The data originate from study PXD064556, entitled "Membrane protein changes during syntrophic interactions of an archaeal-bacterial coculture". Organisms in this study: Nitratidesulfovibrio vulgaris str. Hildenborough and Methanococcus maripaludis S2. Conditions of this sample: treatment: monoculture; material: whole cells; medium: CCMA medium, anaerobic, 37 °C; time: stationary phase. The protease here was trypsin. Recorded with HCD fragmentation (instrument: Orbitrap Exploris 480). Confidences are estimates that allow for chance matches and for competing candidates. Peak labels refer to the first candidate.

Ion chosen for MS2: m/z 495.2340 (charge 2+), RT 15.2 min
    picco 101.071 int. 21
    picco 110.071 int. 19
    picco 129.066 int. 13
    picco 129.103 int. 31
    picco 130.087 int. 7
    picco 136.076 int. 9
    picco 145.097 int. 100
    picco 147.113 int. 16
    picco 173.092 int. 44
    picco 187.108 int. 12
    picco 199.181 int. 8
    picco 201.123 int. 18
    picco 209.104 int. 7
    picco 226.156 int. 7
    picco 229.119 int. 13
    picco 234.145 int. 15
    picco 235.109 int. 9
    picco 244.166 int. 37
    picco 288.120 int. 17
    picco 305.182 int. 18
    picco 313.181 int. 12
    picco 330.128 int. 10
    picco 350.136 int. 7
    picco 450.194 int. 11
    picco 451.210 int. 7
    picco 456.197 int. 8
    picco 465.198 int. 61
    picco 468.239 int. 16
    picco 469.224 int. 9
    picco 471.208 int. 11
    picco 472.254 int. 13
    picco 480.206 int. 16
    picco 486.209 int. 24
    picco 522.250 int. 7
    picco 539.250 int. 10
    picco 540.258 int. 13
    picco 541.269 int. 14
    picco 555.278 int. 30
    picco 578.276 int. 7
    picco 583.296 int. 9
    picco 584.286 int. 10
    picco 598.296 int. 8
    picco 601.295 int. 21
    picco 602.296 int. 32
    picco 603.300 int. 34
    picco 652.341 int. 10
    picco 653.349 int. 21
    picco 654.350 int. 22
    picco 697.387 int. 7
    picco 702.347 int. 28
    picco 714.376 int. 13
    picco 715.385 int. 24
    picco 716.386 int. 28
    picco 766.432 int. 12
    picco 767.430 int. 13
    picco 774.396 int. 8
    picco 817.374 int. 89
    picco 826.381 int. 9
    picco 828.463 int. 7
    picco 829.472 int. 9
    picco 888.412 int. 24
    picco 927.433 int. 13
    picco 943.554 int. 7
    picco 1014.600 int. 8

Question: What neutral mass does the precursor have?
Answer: The m/z less the proton mass (1.00728), all multiplied by 2, is 988.453 Da.

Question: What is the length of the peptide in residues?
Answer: It contains 9 residues.

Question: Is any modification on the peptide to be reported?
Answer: No reportable modification.

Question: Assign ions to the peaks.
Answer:
129.103: y1-H2O+
130.087: y1-NH3+
136.076: imm Y
145.097: a2+
147.113: y1+
173.092: b2+
234.145: y2+
288.120: b3+
305.182: y3+
350.136: internal DFS
555.278: y5+
702.347: y6+
817.374: y7+
888.412: y8+

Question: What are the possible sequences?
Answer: TADFSYASK [confident]

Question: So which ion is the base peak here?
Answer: Peak at m/z 145.097, assigned a2+: the first 2 residues (TA), charge 1+, minus CO.

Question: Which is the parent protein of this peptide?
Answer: Methyl-coenzyme M reductase subunit alpha (mcrA, Q6LWZ5, Methanococcus maripaludis), residues 252 to 260.